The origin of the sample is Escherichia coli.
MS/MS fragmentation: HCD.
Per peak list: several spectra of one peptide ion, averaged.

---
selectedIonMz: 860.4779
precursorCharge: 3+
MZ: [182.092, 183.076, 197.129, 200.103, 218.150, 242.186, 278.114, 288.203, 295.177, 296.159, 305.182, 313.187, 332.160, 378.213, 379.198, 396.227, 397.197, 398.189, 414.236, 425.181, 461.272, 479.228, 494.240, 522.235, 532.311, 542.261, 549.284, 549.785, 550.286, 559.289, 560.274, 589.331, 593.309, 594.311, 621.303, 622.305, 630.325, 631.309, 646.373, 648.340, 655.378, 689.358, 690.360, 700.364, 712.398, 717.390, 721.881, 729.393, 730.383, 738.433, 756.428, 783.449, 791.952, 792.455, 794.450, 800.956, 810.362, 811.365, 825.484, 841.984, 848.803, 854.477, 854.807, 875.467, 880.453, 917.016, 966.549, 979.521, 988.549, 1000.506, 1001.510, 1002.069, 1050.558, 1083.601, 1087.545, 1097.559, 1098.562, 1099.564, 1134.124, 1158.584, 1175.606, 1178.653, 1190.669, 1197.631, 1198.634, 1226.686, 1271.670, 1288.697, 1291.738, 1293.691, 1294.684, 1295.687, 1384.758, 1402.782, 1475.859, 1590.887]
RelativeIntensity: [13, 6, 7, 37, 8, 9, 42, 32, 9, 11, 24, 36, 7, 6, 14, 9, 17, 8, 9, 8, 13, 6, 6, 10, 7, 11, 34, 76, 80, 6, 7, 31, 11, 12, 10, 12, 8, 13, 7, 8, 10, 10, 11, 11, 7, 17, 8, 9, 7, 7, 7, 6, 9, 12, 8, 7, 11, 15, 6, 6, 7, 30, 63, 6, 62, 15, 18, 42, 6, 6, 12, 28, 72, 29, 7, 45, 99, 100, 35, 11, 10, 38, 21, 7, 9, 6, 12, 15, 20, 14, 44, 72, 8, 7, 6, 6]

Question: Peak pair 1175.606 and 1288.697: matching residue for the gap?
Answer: The interval measures 113.091 and matches leucine or isoleucine (L/I), residue mass 113.084.

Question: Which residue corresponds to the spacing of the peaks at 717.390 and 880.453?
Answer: Observed difference: 163.063. Matching residue: tyrosine (Y). Residue mass: 163.063.

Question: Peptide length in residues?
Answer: The peptide has 25 residues.

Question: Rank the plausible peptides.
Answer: QALTYAVNKDAIIKAVYQGAGVSAK
Conf.: high, 99%

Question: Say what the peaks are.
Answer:
- b2-H2O, 182.092
- b2-NH3, 183.076
- b2, 200.103
- y2, 218.150
- int(IK), 242.186
- b3-NH3, 296.159
- y3, 305.182
- b3, 313.187
- b4-H2O, 396.227
- b4, 414.236
- y5, 461.272
- y6, 532.311
- b5-H2O, 559.289
- b5-NH3, 560.274
- y7, 589.331
- b6-H2O, 630.325
- b6-NH3, 631.309
- y13(2+), 646.373
- b6, 648.340
- y8-NH3, 700.364
- y8, 717.390
- b7-H2O, 729.393
- b7-NH3, 730.383
- y15(2+), 738.433
- b14-H2O(2+), 756.428
- b15-H2O(2+), 791.952
- b15-H2O(2+)+i, 792.455
- b15(2+), 800.956
- b16-NH3(2+), 841.984
- precursor-H2O(3+), 854.477
- precursor-NH3(3+), 854.807
- y9, 880.453
- y18(2+), 917.016
- y19(2+), 966.549
- y10, 979.521
- y20(2+), 1002.069
- y11, 1050.558
- y21(2+), 1083.601
- b10-NH3, 1087.545
- y22(2+), 1134.124
- b11-NH3, 1158.584
- b11, 1175.606
- y12, 1178.653
- y23(2+), 1190.669
- b12-NH3, 1271.670
- b12, 1288.697
- y13, 1291.738
- b13-NH3, 1384.758
- y15, 1475.859
- y16, 1590.887

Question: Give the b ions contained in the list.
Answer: b2, b3, b4, b6, b11, b12 and b15.

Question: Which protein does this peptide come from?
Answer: Dipeptide-binding protein (dppA, P23847), residues 311 to 335.